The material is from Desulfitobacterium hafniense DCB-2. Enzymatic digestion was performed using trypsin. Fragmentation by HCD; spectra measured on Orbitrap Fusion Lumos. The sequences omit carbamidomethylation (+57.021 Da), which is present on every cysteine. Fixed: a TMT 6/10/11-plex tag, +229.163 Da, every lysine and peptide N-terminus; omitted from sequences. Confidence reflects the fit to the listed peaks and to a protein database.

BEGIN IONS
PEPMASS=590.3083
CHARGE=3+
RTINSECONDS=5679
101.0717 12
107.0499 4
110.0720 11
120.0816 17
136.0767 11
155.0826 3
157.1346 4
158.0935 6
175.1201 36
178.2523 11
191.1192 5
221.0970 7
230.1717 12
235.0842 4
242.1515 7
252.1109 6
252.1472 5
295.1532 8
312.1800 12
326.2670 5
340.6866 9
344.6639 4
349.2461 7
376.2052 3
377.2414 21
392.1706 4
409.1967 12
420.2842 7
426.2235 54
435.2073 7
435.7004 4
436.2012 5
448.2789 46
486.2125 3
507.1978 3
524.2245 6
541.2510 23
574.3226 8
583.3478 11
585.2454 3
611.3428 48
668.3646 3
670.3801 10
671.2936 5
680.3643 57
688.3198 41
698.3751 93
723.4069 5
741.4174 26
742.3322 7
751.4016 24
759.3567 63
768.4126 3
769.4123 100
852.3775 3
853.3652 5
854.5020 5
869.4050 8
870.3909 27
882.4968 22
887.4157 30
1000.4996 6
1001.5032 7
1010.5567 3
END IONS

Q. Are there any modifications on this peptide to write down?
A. No modifications to list.

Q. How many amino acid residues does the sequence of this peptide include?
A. A total of 13 residues.

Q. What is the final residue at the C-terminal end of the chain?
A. The residue is arginine (R).

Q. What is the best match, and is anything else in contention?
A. FAYSALQAFDNHR (0.99)

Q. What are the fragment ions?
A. 101.0717 [imm. Q], 110.0720 [imm. H], 120.0816 [imm. F], 136.0767 [imm. Y], 158.0935 [y1-NH3], 175.1201 [y1], 230.1717 [cleaved tag], 242.1515 [internal LQ], 252.1109 [internal NH], 295.1532 [y2-NH3], 312.1800 [y2], 344.6639 [y5++], 349.2461 [a1], 377.2414 [b1], 409.1967 [y3-NH3], 420.2842 [a2], 426.2235 [y3], 435.2073 [y7-H2O++], 435.7004 [y7-NH3++], 448.2789 [b2], 524.2245 [y4-NH3], 541.2510 [y4], 583.3478 [a3], 611.3428 [b3], 670.3801 [a4], 671.2936 [y5-NH3], 680.3643 [b4-H2O], 688.3198 [y5], 698.3751 [b4], 741.4174 [a5], 742.3322 [y6-NH3], 751.4016 [b5-H2O], 759.3567 [y6], 769.4123 [b5], 854.5020 [a6], 869.4050 [y7-H2O], 870.3909 [y7-NH3], 882.4968 [b6], 887.4157 [y7], 1000.4996 [y8], 1001.5032 [y8 M+1], 1010.5567 [b7]

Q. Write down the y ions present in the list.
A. y1, y2, y3, y4, y5, y6, y7 and y8.

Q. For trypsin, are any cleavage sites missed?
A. There are none.

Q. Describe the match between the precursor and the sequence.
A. Calculation gives m/z 590.3038, hence an error of +7.6 ppm.

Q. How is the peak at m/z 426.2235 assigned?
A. The signal at m/z 426.2235 is annotated y3: the last 3 residues (NHR), charge 1+.